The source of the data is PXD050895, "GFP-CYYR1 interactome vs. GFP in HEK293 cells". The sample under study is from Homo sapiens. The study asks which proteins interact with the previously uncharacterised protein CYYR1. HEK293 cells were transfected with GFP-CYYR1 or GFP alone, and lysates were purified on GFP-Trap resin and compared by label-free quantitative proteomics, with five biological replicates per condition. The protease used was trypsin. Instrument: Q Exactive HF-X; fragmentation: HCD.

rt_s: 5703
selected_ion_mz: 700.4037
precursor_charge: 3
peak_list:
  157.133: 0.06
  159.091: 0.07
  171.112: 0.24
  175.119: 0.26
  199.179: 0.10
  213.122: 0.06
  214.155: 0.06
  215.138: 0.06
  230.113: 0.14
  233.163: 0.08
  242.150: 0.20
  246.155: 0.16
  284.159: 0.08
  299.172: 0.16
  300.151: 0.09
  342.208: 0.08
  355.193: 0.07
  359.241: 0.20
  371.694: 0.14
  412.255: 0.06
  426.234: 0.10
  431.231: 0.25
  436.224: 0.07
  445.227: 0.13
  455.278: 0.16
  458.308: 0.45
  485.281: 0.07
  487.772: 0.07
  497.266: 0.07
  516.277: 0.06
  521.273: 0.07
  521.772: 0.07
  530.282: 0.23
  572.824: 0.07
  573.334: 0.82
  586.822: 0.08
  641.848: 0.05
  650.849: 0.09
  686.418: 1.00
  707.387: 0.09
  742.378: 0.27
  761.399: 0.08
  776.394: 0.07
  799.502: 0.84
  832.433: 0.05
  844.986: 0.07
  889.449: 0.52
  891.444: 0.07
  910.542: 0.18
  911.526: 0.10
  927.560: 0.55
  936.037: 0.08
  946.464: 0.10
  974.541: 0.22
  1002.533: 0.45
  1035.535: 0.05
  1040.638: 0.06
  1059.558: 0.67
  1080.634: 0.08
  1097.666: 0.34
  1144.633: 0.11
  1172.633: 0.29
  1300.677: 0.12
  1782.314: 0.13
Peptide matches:
#1 TQLRNEFIGLQLLDVLAR - secure
Modifications: none
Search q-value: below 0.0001
Protein: Inverted formin-2 (INF2, Q27J81)
Location: 215-232
Taxon: Homo sapiens
Ions assigned: y6 = 686.418, y7 = 799.502, y5 = 573.334, b9 = 1059.558, y8 = 927.560, b7 = 889.449, y4 = 458.308, b8 = 1002.533, y10 = 1097.666, b10 = 1172.633, b6 = 742.378, y1 = 175.119, int(IG) = 171.112, b9^2 = 530.282, a8 = 974.541, int(QL) = 242.150, y3 = 359.241, y8-NH3 = 910.542, y2 = 246.155, int(GLQ) = 299.172, y8-H2O^2 = 455.278, b2 = 230.113, b6^2 = 371.694, b7^2 = 445.227, b11 = 1300.677, b11^2 = 650.849, b12^2 = 707.387, b10^2 = 586.822, y3-NH3 = 342.208, y10-NH3 = 1080.634, b9-NH3^2 = 521.772, b9-H2O^2 = 521.273, b7-H2O^2 = 436.224, int(QL-CO) = 214.155, int(IGLQ) = 412.255, y9 = 1040.638, b11-H2O^2 = 641.848